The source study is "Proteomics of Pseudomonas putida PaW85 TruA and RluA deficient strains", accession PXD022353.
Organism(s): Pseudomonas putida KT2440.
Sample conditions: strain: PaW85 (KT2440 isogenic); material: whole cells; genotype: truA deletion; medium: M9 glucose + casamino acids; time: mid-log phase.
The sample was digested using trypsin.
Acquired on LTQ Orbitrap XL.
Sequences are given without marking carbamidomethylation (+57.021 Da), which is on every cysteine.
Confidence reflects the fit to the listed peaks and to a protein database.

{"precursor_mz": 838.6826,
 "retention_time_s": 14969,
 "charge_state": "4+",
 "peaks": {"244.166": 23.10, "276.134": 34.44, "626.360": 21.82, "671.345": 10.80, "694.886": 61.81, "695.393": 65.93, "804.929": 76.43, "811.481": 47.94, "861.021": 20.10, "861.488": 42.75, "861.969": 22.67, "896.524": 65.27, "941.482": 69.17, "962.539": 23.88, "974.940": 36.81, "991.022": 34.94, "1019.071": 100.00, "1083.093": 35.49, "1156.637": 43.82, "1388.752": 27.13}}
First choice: MASLLADELGADALVCLGYPFYAVGKPEKPR
Posterior probability: 90%
Molecular formula: C152H239N37O44S2
Calculated monoisotopic mass: 3350.7043 Da
Mass error: -0.9 ppm
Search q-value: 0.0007
Observed mass: 3350.701 Da
Labelled peaks:
mz,ion
626.360,y5
694.886,y12²⁺
695.393,y12²⁺ iso1
804.929,y14²⁺
811.481,y7
861.488,y15²⁺
941.482,y16²⁺
991.022,y17²⁺
1083.093,y19²⁺
1388.752,y12